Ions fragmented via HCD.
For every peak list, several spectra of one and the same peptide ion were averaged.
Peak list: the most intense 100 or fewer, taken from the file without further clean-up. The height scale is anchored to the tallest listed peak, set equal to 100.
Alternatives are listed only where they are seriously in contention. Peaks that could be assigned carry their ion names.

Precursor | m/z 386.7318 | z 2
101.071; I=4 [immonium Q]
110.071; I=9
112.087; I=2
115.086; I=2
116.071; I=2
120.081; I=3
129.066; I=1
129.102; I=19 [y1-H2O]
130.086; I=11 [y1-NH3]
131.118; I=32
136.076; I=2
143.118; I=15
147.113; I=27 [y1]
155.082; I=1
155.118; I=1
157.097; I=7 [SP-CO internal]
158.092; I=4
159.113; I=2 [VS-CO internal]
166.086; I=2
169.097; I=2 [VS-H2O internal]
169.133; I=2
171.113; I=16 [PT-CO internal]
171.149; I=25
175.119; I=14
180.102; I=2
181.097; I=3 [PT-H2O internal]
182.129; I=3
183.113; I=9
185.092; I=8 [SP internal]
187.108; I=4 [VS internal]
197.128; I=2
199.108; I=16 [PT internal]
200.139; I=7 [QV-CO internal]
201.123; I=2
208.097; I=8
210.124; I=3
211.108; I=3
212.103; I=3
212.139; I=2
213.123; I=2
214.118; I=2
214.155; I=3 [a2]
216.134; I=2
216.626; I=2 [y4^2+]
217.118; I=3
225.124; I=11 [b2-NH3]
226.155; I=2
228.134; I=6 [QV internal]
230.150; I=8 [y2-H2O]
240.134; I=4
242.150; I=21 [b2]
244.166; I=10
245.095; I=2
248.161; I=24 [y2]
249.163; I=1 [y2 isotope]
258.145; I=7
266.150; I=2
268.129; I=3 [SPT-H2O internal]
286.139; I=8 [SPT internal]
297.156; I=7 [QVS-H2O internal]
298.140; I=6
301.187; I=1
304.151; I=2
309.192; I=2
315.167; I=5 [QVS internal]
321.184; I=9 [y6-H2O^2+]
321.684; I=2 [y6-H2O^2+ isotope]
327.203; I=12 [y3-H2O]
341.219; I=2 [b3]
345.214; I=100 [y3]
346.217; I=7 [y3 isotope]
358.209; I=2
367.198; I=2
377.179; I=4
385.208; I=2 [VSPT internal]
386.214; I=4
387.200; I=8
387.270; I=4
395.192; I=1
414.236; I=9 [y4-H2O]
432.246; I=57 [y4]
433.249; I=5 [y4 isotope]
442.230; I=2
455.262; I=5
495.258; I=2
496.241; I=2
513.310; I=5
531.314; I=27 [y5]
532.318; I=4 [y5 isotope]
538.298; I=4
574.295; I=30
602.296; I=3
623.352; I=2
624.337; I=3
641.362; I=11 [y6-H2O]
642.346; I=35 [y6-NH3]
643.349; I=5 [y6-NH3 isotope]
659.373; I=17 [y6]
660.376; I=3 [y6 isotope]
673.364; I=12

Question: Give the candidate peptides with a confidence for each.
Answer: IQVSPTK
Estimated probability: 99%

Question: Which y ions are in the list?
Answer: y1, y2, y3, y4, y5 and y6.

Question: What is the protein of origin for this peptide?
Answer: NADP-dependent malic enzyme (maeB, P76558), residues 21 to 27.

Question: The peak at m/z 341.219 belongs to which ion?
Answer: The ion b3 accounts for m/z 341.219: the first 3 residues (IQV), charge 1+.

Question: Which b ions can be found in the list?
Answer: b2 and b3.